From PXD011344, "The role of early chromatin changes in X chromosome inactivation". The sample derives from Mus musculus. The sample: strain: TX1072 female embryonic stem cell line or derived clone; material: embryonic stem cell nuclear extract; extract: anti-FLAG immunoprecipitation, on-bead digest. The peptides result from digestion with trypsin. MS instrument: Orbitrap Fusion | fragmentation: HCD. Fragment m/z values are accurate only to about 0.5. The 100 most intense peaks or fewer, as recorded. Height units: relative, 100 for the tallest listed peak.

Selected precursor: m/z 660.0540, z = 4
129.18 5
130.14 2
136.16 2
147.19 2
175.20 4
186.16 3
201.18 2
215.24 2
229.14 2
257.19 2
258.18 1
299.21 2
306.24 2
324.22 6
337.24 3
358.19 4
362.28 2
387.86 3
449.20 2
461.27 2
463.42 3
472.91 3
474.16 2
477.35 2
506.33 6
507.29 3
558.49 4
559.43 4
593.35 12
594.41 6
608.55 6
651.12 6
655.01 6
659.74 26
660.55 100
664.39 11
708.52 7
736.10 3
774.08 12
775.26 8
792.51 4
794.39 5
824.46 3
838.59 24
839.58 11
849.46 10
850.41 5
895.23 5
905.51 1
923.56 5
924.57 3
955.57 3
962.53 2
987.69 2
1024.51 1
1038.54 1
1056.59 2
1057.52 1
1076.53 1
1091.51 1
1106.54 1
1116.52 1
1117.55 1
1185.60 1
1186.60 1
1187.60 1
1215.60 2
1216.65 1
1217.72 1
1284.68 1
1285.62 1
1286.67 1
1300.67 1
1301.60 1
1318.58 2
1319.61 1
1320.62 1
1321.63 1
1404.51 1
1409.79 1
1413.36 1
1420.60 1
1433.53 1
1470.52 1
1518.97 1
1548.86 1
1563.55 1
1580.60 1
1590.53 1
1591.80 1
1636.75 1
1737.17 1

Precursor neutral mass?
Mass (neutral) 2636.187 Da, computed as (m/z − 1.00728) × 4.

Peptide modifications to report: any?
Modifications to report: none.

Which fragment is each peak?
136.16	immonium Y
147.19	y1
362.28	y3
449.20	y4
477.35	b8^2
506.33	y5
593.35	y6
594.41	y6+i
608.55	b10^2
664.39	y7
708.52	b12^2
774.08	b13^2
792.51	y8
794.39	y22^3
824.46	b7
838.59	b14^2
849.46	y9
850.41	y9+i
895.23	b15^2
923.56	b16^2
962.53	y10
987.69	b17^2
1091.51	y11
1116.52	b9
1117.55	b9+i
1215.60	b10
1216.65	b10+i
1318.58	b11

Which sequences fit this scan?
KKHEDGEEYVCPMELGQASGSSQK - very high, 99%

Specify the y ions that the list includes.
y1, y3, y4, y5, y6, y7, y8, y9, y10, y11 and y22.

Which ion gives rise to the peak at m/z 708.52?
Ion: b12^2. m/z: 708.52. Corresponds to the first 12 residues (KKHEDGEEYVCP), charge 2+.

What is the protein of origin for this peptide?
Liprin-beta-1 (Ppfibp1, Q8C8U0), residues 875 to 898.

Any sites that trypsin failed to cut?
The sequence shows 2: after K1 and K2.